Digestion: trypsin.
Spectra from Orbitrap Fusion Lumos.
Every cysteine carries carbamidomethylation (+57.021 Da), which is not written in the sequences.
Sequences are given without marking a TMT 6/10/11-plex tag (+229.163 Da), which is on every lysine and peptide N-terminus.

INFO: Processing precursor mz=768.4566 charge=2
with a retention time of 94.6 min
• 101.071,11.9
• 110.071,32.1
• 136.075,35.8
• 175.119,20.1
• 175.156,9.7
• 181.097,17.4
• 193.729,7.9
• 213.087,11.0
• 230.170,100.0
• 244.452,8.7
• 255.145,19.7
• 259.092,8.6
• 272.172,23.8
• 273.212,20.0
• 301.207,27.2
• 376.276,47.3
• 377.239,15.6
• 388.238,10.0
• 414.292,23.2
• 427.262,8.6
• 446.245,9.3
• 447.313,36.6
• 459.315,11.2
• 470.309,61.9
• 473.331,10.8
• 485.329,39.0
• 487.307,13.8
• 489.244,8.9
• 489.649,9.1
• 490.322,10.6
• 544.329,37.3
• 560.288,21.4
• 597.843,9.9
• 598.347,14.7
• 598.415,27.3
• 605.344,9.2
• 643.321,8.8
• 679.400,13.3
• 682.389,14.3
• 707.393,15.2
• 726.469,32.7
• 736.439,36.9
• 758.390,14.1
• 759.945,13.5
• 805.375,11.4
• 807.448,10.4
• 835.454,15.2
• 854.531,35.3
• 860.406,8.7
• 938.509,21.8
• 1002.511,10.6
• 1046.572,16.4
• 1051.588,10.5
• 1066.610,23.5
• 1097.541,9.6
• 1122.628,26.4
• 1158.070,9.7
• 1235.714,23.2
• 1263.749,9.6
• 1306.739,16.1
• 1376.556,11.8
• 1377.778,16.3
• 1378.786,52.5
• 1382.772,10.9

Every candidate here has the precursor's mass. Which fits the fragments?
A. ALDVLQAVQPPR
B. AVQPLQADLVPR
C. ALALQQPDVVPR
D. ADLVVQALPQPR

Candidate C. b and y ions matched in the spectrum: 6 for A, 4 for B, 15 for C and 4 for D.

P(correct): 99%
Fragment ions: y1 at 175.119, y2 at 272.172, y4 at 470.309, y6 at 682.389, y8 at 938.509, y9 at 1051.588, y10 at 1122.628, y11 at 1235.714, b1 at 301.207, b2 at 414.292, b3 at 485.329, b4 at 598.415, b5 at 726.469, b6 at 854.531, b8 at 1066.610, y2-17 at 255.145, a1 at 273.212, prec-17^2 at 759.945, imm. Q at 101.071, tag ion at 230.170